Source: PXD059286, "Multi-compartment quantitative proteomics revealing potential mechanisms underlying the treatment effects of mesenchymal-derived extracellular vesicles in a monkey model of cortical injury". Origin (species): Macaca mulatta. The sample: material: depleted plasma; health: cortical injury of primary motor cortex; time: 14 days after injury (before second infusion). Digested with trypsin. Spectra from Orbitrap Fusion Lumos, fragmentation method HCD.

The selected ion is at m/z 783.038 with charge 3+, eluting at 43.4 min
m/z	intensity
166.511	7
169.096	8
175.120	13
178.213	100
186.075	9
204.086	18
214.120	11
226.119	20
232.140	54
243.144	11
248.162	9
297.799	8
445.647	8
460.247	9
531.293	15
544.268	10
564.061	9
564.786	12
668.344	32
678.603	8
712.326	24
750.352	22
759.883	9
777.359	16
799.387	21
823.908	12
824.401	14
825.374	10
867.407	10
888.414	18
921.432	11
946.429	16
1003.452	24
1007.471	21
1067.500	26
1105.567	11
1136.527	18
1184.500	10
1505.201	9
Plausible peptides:
  VNKDDEEFIESNKMHAIN[+0.9840]GR	99%
Modifications: deamidation on N18 | Calculated monoisotopic mass: 2346.0910 Da | Matched intensity: 39% | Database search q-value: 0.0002 | Stretches of unproven order: V1-N2, E7-E10, S11-K13, I17-N18
Fragment annotation:
* 232.140 = y2
* 668.344 = y6
* 1067.500 = y18++
* 1003.452 = y17++
* 799.387 = y7
* 888.414 = y15++
* 777.359 = parent-NH3+++
* 531.293 = y5
* 175.120 = y1
* 564.786 = y10++
* 823.908 = y14++
* 214.120 = b2
* 460.247 = y4